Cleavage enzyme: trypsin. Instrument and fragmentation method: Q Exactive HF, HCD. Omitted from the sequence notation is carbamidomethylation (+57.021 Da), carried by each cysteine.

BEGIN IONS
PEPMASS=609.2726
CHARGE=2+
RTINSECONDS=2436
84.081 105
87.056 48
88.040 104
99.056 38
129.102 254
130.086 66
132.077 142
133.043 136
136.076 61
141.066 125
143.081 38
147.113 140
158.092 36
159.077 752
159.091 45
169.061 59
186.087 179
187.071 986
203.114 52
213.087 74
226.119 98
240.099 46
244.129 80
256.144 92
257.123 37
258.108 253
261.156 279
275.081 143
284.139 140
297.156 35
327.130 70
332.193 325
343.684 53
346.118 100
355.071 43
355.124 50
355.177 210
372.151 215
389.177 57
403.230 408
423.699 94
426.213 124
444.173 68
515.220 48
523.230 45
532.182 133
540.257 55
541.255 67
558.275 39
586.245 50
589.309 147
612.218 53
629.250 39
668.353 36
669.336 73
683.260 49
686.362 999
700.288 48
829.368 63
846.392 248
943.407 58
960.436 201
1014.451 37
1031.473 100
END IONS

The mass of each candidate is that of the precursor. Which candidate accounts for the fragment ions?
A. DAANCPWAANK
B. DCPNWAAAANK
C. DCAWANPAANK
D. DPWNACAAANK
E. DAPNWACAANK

The peptide is DAANCPWAANK (A). Matched ions (b and y): 15 for A, 4 for B, 4 for C, 5 for D and 6 for E.

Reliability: 0.99
Peaks accounted for: {"imm(K-NH3)": 84.081, "imm(N)": 87.056, "a1": 88.040, "y1-H2O": 129.102, "y1-NH3": 130.086, "imm(C(cam))": 133.043, "int AA": 143.081, "y1": 147.113, "int AN-CO": 158.092, "a2": 159.077, "imm(W)": 159.091, "b2-H2O": 169.061, "int AN": 186.087, "b2": 187.071, "b3-H2O": 240.099, "y2-NH3": 244.129, "int PW-CO": 256.144, "int AAN": 257.123, "b3": 258.108, "y2": 261.156, "int NC": 275.081, "int PW": 284.139, "y3": 332.193, "y6++": 343.684, "int ANC": 346.118, "b4-NH3": 355.124, "int PWA": 355.177, "b4": 372.151, "y4": 403.230, "y7++": 423.699, "int PWAA": 426.213, "int CPW": 444.173, "b5": 532.182, "int PWAAN": 540.257, "y5": 589.309, "y6-NH3": 669.336, "y6": 686.362, "y7-NH3": 829.368, "y7": 846.392, "y8-NH3": 943.407, "y8": 960.436, "y9-NH3": 1014.451, "y9": 1031.473}